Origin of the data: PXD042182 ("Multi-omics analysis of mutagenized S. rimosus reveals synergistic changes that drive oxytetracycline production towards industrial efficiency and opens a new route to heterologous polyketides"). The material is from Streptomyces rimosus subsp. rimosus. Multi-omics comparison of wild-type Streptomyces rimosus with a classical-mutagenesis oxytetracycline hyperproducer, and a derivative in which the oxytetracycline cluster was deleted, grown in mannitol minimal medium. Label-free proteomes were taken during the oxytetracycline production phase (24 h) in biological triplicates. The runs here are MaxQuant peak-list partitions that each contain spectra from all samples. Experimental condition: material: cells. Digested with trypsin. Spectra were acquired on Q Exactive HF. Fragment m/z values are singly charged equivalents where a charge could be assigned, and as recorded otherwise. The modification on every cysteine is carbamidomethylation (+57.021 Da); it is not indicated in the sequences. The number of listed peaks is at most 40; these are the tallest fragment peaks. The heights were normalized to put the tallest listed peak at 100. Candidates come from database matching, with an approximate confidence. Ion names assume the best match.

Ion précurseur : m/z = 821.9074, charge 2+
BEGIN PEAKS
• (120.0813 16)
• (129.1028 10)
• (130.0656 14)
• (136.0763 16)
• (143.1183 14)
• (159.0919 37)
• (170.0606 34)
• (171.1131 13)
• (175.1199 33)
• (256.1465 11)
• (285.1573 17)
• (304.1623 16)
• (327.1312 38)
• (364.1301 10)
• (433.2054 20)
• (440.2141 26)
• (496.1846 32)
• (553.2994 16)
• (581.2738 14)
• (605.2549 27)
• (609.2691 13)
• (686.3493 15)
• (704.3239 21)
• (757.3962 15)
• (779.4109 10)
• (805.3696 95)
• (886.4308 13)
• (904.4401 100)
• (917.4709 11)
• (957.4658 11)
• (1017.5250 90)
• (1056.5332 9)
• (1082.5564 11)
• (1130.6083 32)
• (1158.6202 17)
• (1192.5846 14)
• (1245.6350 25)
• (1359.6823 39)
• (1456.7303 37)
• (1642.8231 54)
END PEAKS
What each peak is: 159.0919 is W immonium; 175.1199 is y1; 256.1465 is a2; 304.1623 is y2; 327.1312 is int PND; 433.2054 is y3; 440.2141 is int PNDL; 496.1846 is b4-NH3; 553.2994 is int PNDLL; 605.2549 is y5; 609.2691 is b5-NH3; 704.3239 is y6; 805.3696 is y7; 886.4308 is y8-H2O; 904.4401 is y8; 1017.5250 is y9; 1130.6083 is y10; 1245.6350 is y11; 1359.6823 is y12; 1456.7303 is y13
Leading candidate: WPNDLLVTVGDEER
Reliability: very high
Modifications: none
Calculated monoisotopic mass: 1641.7999 Da
Bond coverage: 12 of 13
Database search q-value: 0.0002
Protein match: biotin--[biotin carboxyl-carrier protein] ligase (birA3, A0ABY3Z4K1)
Protein positions: 142-155
Neutral mass: 1641.800 Da
Order not fixed by the main ion series: G10-D11